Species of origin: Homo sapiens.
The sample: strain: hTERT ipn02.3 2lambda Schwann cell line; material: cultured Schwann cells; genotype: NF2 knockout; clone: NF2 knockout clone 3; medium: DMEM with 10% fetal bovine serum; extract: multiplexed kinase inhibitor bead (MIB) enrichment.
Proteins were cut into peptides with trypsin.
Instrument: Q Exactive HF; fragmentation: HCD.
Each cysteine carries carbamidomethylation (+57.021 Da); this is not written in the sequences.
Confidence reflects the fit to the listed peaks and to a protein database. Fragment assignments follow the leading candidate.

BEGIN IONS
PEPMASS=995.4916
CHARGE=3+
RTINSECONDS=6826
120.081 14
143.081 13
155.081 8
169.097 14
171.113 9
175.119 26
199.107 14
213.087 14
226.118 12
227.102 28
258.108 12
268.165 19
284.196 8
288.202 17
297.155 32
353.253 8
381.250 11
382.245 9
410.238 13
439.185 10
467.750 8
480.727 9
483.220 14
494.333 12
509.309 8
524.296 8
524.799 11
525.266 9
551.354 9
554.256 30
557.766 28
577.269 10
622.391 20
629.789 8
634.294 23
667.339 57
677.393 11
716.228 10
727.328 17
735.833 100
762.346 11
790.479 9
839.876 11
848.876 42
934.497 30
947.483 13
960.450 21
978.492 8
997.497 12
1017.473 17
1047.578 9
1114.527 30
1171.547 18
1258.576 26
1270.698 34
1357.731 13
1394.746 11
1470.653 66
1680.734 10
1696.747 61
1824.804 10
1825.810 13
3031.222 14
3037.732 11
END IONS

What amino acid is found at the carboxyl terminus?
Arginine, i.e. R.

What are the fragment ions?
[(175.119, "y1"), (577.269, "y4"), (634.294, "y5"), (762.346, "y6"), (960.450, "y8"), (480.727, "y8^2"), (1017.473, "y9"), (1114.527, "y10"), (557.766, "y10^2"), (1171.547, "y11"), (1258.576, "y12"), (629.789, "y12^2"), (1470.653, "y14"), (735.833, "y14^2"), (1696.747, "y16"), (848.876, "y16^2"), (1824.804, "y18"), (143.081, "b2"), (258.108, "b3"), (483.220, "b6"), (554.256, "b7"), (667.339, "b8"), (934.497, "b11"), (1047.578, "b12"), (727.328, "y14-17^2"), (839.876, "y16-18^2"), (1270.698, "b15-18"), (155.081, "internal-PG"), (169.097, "internal-PA"), (171.113, "internal-AV"), (199.107, "internal-PT"), (213.087, "internal-DP"), (226.118, "internal-PGA"), (227.102, "internal-PE"), (268.165, "internal-PAV"), (284.196, "internal-AVL"), (297.155, "internal-PGAA"), (381.250, "internal-LPAV"), (410.238, "internal-PGAAL"), (494.333, "internal-PAVLL"), (551.354, "internal-PAVLLG"), (1825.810, "y18 M+1")]

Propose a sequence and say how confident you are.
AADPGAALPAVLLGAPEPDSGPGPTQGSWER (near certain)

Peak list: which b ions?
b2, b3, b6, b7, b8, b11 and b12.

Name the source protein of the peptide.
Prolyl 3-hydroxylase 3 (P3H3, Q8IVL6), residues 82 to 112.